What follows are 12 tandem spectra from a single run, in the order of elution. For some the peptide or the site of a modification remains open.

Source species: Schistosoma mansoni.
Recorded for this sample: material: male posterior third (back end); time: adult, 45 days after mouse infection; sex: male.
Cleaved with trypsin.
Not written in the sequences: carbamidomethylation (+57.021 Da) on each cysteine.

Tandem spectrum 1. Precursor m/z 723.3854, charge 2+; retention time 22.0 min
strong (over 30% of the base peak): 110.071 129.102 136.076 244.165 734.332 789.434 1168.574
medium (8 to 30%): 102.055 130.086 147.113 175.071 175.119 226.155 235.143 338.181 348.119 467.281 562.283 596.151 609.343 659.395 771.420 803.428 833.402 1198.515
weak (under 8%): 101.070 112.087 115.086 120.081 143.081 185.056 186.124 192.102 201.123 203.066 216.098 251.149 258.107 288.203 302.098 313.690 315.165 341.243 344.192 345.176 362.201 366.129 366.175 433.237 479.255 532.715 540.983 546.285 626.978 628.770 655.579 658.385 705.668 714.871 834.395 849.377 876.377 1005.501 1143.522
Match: KGENTLGTVSNTPK (fairly confident, 90%)
Intensity explained: 23%
Identified fragments:
y1 +K: 147.113
y2 +P: 244.165
y5 +SNT: 546.285
y8 +GTV: 803.428
b2 +KG: 186.124
b3 +E: 315.165
y1-H2O: 129.102
y1-NH3: 130.086
y2-H2O: 226.155
prec-NH3 2+: 714.871
imm(E): 102.055

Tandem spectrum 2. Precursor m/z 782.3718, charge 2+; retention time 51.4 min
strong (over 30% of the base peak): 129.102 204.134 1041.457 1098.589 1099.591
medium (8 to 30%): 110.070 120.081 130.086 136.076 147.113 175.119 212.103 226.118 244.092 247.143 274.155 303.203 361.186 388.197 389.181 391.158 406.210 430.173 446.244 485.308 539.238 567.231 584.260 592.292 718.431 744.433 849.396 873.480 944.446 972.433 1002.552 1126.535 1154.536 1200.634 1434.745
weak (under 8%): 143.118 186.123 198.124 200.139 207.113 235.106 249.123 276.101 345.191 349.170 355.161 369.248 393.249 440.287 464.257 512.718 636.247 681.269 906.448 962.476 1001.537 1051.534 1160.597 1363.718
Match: GLTSNEIEQGSVSDK (fairly confident, 90%)
Intensity explained: 17%
Identified fragments:
y1 +K: 147.113
y3 +SD: 349.170
y6 +GSV: 592.292
y8 +EQ: 849.396
y9 +I: 962.476
y1-H2O: 129.102
y1-NH3: 130.086
b6-H2O: 584.260
a2: 143.118
Likely also present: KAYTPQENALATVR (2+), giving y1 175.119, b2 200.139, y7 744.433, y8 873.480, y9 1001.537, y10 1098.589

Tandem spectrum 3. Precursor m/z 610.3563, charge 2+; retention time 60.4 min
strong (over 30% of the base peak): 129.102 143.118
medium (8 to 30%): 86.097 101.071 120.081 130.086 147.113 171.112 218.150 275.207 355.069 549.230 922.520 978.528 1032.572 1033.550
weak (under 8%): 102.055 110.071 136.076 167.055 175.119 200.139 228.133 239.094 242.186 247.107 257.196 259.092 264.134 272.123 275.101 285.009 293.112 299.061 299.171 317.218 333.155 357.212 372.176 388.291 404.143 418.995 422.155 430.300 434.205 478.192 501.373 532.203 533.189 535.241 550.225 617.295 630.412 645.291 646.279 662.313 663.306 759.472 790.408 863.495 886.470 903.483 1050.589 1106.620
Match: LKDTFNALVAK (confident, 99%)
Intensity explained: 45%
Identified fragments:
y1 +K: 147.113
y2 +A: 218.150
y3 +V: 317.218
y4 +L: 430.300
y8: 863.495
y9 +D: 978.528
y10 +K: 1106.620
b2 +LK: 242.186
b3 +D: 357.212
b7: 790.408
b8 +L: 903.483
y1-H2O: 129.102
y1-NH3: 130.086
y2-H2O: 200.139
b8-NH3: 886.470
internal NAL: 299.171
internal FNA: 333.155
internal TFNA: 434.205
internal DTFN: 478.192
imm(L/I): 86.097
imm(F): 120.081

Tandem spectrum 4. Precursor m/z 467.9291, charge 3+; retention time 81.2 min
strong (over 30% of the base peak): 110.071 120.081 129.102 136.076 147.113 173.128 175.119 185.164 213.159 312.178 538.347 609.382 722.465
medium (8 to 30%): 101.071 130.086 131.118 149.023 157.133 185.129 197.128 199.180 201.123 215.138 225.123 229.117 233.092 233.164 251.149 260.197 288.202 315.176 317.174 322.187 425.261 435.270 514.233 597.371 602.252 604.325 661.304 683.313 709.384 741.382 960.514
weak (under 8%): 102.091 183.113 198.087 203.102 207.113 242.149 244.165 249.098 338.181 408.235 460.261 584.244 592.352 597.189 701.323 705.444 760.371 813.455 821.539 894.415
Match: IQSIFTDHTVIK (confident, 99%)
Intensity explained: 24%
Identified fragments:
y1 +K: 147.113
y2 +I: 260.197
y5 +HTV: 597.371
y8 +FTD: 960.514
b2 +IQ: 242.149
y1-H2O: 129.102
y1-NH3: 130.086
b2-NH3: 225.123
internal HTV: 338.181
imm(Q): 101.071
imm(H): 110.071
imm(F): 120.081

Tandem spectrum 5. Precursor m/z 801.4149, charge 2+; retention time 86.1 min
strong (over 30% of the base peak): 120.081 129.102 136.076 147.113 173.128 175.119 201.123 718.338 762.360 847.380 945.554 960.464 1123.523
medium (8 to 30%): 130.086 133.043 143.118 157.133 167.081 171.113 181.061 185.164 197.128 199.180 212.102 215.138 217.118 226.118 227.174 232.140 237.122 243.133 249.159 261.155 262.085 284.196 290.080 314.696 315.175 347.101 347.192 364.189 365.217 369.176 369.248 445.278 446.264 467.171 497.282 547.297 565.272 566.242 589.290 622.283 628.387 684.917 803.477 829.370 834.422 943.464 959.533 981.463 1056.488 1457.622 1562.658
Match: ALCEGLAQSNIALNK (tentative, 60%); KRRPGSSFTGSHER (doubtful, 15%)
The fragments do not clearly separate these candidates.
Identified fragments, assuming the first:
y1 +K: 147.113
y2 +N: 261.155
y4 +AL: 445.278
y1-H2O: 129.102
y1-NH3: 130.086
a2: 157.133
imm(C(cam)): 133.043

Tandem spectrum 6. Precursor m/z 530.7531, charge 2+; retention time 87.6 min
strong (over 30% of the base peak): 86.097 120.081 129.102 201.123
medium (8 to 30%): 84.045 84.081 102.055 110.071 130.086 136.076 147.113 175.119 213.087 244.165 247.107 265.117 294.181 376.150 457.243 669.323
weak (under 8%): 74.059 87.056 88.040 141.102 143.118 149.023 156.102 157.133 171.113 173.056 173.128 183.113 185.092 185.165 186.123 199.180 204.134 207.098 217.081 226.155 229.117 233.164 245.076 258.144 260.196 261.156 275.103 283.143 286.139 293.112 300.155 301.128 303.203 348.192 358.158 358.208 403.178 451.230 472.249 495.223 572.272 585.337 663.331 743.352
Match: EYVPDYFK (confident, 99%)
Intensity explained: 44%
Identified fragments:
y1 +K: 147.113
y2 +F: 294.181
y3 +Y: 457.243
y4 +D: 572.272
y5 +P: 669.323
b2 +EY: 293.112
y1-H2O: 129.102
y1-NH3: 130.086
b2-H2O: 275.103
a1: 102.055
a2: 265.117
internal PDY: 376.150
imm(E-H2O): 84.045
imm(K-NH3): 84.081
imm(D): 88.040
imm(F): 120.081
imm(Y): 136.076

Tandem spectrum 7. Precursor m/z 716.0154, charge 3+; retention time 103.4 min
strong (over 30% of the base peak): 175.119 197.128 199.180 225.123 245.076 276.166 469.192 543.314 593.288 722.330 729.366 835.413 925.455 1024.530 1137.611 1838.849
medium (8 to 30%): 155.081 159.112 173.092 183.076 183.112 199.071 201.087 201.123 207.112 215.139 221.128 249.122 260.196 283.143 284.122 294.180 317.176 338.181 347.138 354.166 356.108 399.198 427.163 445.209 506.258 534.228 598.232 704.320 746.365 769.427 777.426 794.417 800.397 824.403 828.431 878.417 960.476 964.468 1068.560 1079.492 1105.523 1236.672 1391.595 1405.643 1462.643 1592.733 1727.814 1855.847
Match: EAESFM(+15.99)AQVIVMNHPGEIK (fairly confident, 90%)
Intensity explained: 22%
Identified fragments:
y2 +IK: 260.196
y5 +PGE: 543.314
y7 +NH: 794.417
y8 +M: 925.455
y9 +V: 1024.530
y10 +I: 1137.611
y11 +V: 1236.672
b2 +EA: 201.087
y17-H2O 2+: 964.468
b2-H2O: 183.076
a2: 173.092
internal PGE: 284.122
internal M(+15.99)AQ: 347.138

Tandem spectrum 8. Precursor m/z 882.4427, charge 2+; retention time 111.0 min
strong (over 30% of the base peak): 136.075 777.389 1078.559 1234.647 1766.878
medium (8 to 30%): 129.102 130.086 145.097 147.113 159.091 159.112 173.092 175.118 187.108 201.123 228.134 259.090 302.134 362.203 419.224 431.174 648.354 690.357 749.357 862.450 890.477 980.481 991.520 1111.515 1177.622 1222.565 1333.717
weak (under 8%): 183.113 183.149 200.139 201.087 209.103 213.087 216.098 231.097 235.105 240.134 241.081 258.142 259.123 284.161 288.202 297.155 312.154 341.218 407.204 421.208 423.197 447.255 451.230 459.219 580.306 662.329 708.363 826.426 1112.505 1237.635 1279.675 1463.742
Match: TAEEVGVSTIELQTMR (confident, 99%)
Intensity explained: 49%
Identified fragments:
y1 +R: 175.118
y3 +TM: 407.204
y5 +LQ: 648.354
y6 +E: 777.389
y7 +I: 890.477
y8 +T: 991.520
y9 +S: 1078.559
y10 +V: 1177.622
y11 +G: 1234.647
y12 +V: 1333.717
b2 +TA: 173.092
b3 +E: 302.134
b4 +E: 431.174
y10-H2O 2+: 580.306
a2: 145.097
internal VS-CO: 159.112
internal VS: 187.108
internal AE: 201.087
internal EE-CO: 231.097
internal EE-H2O: 241.081
internal EE: 259.090

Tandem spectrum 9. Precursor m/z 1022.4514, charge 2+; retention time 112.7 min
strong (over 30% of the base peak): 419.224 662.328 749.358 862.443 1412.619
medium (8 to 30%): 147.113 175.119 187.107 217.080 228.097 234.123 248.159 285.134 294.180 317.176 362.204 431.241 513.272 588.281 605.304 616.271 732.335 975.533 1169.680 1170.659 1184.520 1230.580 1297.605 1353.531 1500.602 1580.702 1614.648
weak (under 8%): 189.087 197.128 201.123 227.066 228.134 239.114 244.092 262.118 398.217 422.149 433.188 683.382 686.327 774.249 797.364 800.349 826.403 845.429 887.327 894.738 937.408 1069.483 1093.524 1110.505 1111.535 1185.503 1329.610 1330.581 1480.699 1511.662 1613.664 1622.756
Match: NFCGSFTHETGDFIHFK (confident, 99%)
Intensity explained: 18%
Identified fragments:
y1 +K: 147.113
y2 +F: 294.180
y3 +H: 431.241
y9: 1093.524
y10 +H: 1230.580
y14: 1622.756
b2 +NF: 262.118
b3 +C: 422.149
b12: 1353.531
b13 +F: 1500.602
b14 +I: 1613.664
y7-H2O: 845.429
a2: 234.123

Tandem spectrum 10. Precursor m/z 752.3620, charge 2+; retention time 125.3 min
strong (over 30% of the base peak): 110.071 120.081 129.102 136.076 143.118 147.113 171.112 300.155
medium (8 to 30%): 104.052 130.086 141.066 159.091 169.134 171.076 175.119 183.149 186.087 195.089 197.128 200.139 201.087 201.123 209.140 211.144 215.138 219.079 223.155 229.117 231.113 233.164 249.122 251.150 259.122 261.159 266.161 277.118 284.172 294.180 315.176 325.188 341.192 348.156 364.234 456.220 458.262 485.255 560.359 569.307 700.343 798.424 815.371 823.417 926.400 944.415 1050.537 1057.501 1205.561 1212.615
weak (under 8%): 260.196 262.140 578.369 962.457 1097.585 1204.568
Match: VAEFLEDMIDGHK (confident, 99%)
Intensity explained: 64%
Identified fragments:
y1 +K: 147.113
y2 +H: 284.172
y3 +G: 341.192
y4 +D: 456.220
y5 +I: 569.307
y6 +M: 700.343
y7 +D: 815.371
y8 +E: 944.415
y9 +L: 1057.501
y10 +F: 1204.568
b2 +VA: 171.112
b3 +E: 300.155
y1-H2O: 129.102
y1-NH3: 130.086
y2-H2O: 266.161
y8-H2O: 926.400
a2: 143.118
internal GH: 195.089
internal AE: 201.087
internal ID-CO: 201.123
internal ID: 229.117
internal FL-CO: 233.164
internal EF-CO: 249.122
internal FL: 261.159
internal EF: 277.118
internal AEF: 348.156
imm(M): 104.052
imm(H): 110.071
imm(F): 120.081
y10 isotope: 1205.561

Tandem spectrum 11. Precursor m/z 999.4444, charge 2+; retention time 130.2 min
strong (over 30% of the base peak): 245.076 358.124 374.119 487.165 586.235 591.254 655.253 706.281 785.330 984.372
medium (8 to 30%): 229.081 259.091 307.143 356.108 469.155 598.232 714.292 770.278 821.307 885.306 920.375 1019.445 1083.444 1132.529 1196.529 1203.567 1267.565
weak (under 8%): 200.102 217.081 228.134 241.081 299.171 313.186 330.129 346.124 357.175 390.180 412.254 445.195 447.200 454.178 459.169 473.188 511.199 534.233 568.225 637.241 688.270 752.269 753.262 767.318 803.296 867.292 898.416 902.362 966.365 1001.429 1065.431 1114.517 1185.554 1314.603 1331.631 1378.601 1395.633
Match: MGDEDVAALVIDNGSGM(+15.99)CK (fairly confident, 85%)
Intensity explained: 14%
Identified fragments:
y2 +CK: 307.143
y3 +M(+15.99): 454.178
y4 +G: 511.199
y5 +S: 598.232
y6 +G: 655.253
y3-CH4SO: 390.180
y4-CH4SO: 447.200
y5-CH4SO: 534.233
y6-CH4SO: 591.254
y6-H2O: 637.241
y7-NH3: 752.269
y8-NH3: 867.292

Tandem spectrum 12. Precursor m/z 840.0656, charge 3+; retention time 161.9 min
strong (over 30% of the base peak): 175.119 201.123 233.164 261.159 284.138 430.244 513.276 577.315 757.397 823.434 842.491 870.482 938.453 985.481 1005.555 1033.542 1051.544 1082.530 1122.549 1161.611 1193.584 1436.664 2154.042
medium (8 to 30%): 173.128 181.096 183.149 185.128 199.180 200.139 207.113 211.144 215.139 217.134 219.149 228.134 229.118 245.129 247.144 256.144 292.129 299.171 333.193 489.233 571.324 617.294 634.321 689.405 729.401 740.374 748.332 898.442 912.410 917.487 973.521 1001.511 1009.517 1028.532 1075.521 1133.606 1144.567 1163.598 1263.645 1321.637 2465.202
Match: DLQRPFLYQCDPSGTYFPWK (confident, 99%)
Intensity explained: 60%
Identified fragments:
y2 +WK: 333.193
y3 +P: 430.244
y4 +F: 577.315
y5 +Y: 740.374
y7 +GT: 898.442
y8 +S: 985.481
y9 +P: 1082.530
b2 +DL: 229.118
b4 +QR: 513.276
b6 +PF: 757.397
b7 +L: 870.482
b8 +Y: 1033.542
b9 +Q: 1161.611
b10 +C: 1321.637
b11 +D: 1436.664
y3-NH3 2+: 207.113
y19-NH3 2+: 1193.584
b9-NH3: 1144.567
a2: 201.123
a6: 729.401
a7: 842.491
a8: 1005.555
a9: 1133.606
internal PF-CO: 217.134
internal FL-CO: 233.164
internal PF: 245.129
internal PW-CO: 256.144
internal FL: 261.159
internal PW: 284.138
internal YQ: 292.129